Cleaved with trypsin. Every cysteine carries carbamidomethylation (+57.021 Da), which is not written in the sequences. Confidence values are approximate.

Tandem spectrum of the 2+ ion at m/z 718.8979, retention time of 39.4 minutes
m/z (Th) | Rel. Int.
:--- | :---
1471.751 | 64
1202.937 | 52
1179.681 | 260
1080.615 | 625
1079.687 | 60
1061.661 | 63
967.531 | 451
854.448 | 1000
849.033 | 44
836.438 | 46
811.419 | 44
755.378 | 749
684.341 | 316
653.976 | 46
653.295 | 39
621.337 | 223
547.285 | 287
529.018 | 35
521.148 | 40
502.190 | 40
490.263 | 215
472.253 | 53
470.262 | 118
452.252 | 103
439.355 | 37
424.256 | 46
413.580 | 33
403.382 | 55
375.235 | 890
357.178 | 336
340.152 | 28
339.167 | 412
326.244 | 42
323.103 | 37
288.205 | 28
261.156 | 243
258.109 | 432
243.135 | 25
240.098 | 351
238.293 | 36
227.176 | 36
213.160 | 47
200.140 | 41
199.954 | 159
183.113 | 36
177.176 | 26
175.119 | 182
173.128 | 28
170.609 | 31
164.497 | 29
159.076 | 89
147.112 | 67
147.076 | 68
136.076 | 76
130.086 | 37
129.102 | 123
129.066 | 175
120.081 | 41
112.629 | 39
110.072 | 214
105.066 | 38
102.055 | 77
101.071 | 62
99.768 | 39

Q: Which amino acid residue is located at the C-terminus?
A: That is arginine (R).

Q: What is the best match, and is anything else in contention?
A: EQVLIVAHGN(deam)SLR [0.99]

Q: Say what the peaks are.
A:
  101.071 imm(Q)
  102.055 a1
  110.072 imm(H)
  175.119 y1
  213.160 internal VL
  227.176 internal LI
  240.098 b2-H2O
  258.109 b2
  288.205 y2
  326.244 internal VLI
  339.167 b3-H2O
  340.152 b3-NH3
  357.178 b3
  375.235 y3
  452.252 b4-H2O
  470.262 b4
  472.253 y4-H2O
  490.263 y4
  547.285 y5
  684.341 y6
  755.378 y7
  836.438 y8-H2O
  854.448 y8
  967.531 y9
  1080.615 y10
  1179.681 y11